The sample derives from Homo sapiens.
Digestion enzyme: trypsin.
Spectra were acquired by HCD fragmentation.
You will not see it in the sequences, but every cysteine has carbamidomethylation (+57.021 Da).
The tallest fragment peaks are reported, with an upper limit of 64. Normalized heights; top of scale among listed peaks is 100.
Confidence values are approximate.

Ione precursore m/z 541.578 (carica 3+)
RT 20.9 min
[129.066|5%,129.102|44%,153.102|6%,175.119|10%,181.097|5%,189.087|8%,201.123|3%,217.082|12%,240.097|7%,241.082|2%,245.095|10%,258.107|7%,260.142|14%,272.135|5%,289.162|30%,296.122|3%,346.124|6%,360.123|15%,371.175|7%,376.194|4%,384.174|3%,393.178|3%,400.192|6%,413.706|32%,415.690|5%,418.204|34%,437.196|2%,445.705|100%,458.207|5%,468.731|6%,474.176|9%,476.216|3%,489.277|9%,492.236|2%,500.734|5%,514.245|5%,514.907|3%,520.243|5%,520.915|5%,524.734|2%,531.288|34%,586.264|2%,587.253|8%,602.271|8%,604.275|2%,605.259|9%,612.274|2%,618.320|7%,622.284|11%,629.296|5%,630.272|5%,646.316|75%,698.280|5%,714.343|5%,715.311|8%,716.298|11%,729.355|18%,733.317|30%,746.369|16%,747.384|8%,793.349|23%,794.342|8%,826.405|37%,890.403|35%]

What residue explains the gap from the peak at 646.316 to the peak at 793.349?
Difference 147.033, in line with methionine (M) with oxidation (residue mass 147.035).

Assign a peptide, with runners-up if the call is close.
MKSEEQPM(+15.99)DLENR (confidence 98%)

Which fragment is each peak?
175.119 y1, 189.087 internal-SE-28, 217.082 internal-SE, 240.097 internal-EQ-18, 245.095 internal-PM(+15.99), 258.107 internal-EQ, 260.142 b2, 272.135 y2-17, 289.162 y2, 346.124 internal-SEE, 360.123 internal-PM(+15.99)D, 400.192 y3-18, 413.706 y7-64(2+), 415.690 b7(2+), 418.204 y3, 437.196 y7-17(2+), 445.705 y7(2+), 458.207 b4-18, 476.216 b4, 500.734 y8-18(2+), 520.243 prec-64(3+), 531.288 y4, 587.253 b5-18, 605.259 b5, 646.316 y5, 715.311 b6-18, 716.298 b6-17, 729.355 y6-64, 733.317 b6, 793.349 y6, 826.405 y7-64, 890.403 y7